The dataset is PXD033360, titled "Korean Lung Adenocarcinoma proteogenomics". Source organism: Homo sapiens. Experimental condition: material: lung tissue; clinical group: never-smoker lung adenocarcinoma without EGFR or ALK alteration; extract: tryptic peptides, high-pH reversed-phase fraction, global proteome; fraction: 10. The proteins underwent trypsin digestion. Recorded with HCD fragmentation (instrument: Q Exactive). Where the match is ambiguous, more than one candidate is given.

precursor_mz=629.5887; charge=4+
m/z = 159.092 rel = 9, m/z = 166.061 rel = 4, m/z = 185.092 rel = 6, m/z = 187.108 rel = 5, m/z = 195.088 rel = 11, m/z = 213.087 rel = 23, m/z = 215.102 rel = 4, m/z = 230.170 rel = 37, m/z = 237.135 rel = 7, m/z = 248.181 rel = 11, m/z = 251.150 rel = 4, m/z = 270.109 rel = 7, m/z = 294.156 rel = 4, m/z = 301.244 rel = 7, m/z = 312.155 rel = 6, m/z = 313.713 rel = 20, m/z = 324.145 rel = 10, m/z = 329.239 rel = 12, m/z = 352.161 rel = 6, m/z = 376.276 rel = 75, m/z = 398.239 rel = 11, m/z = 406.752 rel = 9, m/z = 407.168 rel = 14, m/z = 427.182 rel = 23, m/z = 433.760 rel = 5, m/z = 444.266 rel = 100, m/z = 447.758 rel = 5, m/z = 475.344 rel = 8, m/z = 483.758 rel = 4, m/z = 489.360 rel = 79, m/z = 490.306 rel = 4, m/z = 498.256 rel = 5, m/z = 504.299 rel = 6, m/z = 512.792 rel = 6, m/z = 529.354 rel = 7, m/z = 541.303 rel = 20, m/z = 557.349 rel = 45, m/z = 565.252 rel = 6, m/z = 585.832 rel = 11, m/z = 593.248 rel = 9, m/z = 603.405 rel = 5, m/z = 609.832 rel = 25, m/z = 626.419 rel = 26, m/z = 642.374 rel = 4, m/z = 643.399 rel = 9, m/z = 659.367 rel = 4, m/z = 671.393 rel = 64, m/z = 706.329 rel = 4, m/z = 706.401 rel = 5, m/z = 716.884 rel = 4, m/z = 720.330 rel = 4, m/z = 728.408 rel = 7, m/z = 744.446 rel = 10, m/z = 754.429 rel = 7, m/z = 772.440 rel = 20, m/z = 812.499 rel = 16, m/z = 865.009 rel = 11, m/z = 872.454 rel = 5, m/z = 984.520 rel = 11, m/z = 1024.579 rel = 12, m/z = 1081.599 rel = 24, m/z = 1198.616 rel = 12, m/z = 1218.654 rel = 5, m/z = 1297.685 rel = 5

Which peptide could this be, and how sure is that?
{"(tmt)-VDINTPDVDVHGPDWHLK(tmt)": 0.99}

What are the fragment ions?
376.28 (y1 +K(tmt)) | 489.36 (y2 +L) | 626.42 (y3 +H) | 313.71 (y3++) | 812.50 (y4 +W) | 406.75 (y4++) | 1024.58 (y6 +PD) | 512.79 (y6++) | 1081.60 (y7 +G) | 541.30 (y7++) | 1218.65 (y8 +H) | 609.83 (y8++) | 659.37 (y9++ +V) | 716.88 (y10++ +D) | 872.45 (y13++ +PDV) | 329.24 (b1 +(tmt)-V) | 444.27 (b2 +D) | 557.35 (b3 +I) | 671.39 (b4 +N) | 772.44 (b5 +T) | 984.52 (b7 +PD) | 1198.62 (b9 +VD) | 1297.69 (b10 +V) | 398.24 (y4-NH3++) | 754.43 (b5-H2O) | 301.24 (a1) | 529.35 (a3) | 643.40 (a4) | 744.45 (a5) | 185.09 (internal-PD-CO) | 187.11 (internal-DV-CO) | 195.09 (internal-HG) | 213.09 (internal-PD) | 215.10 (internal-DV) | 237.14 (internal-VH) | 251.15 (internal-HL) | 270.11 (internal-GPD) | 294.16 (internal-VHG) | 312.16 (internal-PDV) | 324.15 (internal-WH) | 352.16 (internal-DVH) | 407.17 (internal-HGPD) | 427.18 (internal-PDVD) | 159.09 (imm W) | 230.17 (intact tag)

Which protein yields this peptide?
Neuroblast differentiation-associated protein AHNAK (AHNAK, Q09666), residues 4762 to 4779.

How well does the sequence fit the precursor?
Error -0.6 ppm vs. calculated m/z 629.5891.

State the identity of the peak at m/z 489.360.
The peak at m/z 489.360 belongs to y2, i.e. the last 2 residues (LK), charge 1+.